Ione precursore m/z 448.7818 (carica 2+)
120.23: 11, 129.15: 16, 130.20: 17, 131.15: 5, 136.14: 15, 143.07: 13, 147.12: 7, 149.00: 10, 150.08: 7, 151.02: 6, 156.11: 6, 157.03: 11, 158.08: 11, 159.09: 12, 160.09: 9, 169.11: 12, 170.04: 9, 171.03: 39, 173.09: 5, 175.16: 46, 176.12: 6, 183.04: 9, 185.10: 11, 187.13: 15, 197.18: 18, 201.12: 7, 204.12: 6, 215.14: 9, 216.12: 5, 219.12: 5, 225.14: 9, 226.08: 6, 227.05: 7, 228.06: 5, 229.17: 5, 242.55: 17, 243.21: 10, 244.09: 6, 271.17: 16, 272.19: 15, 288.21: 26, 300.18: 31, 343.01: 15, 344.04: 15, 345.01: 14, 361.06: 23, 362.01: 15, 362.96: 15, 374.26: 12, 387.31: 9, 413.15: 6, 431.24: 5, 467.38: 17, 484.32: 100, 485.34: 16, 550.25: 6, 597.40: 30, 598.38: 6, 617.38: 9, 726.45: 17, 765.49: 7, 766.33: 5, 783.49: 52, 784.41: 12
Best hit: LGELPVLR [99%]
Modifications: none; Monoisotopic mass: 895.5491 Da; Intensity explained: 48%; Protein: Short-chain dehydrogenase/reductase SDR (MSMEI_4090, I7FPA9); Residues: 258-265; Taxon: Mycolicibacterium smegmatis; Neutral mass: 895.549 Da; Residues the ladder does not order: none
Peak labels: 143.07 is a2, 157.03 is y1-H2O, 171.03 is b2, 175.16 is y1, 271.17 is y2-NH3, 288.21 is y2, 300.18 is b3, 387.31 is y3, 413.15 is b4, 484.32 is y4, 485.34 is y4 iso1, 597.40 is y5, 598.38 is y5 iso1, 726.45 is y6, 765.49 is y7-H2O, 783.49 is y7, 784.41 is y7 iso1

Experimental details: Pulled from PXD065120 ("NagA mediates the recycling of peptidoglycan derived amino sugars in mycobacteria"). The sample material stems from Mycolicibacterium smegmatis. Sample details: material: whole cells; medium: Middlebrook 7H9; time: mid-exponential phase (OD600 0.8); genotype: nagA deletion mutant. Digestion: trypsin. Measurements were performed with Orbitrap Fusion as the instrument. Fragments were measured at unit resolution, so match them within 0.5 m/z.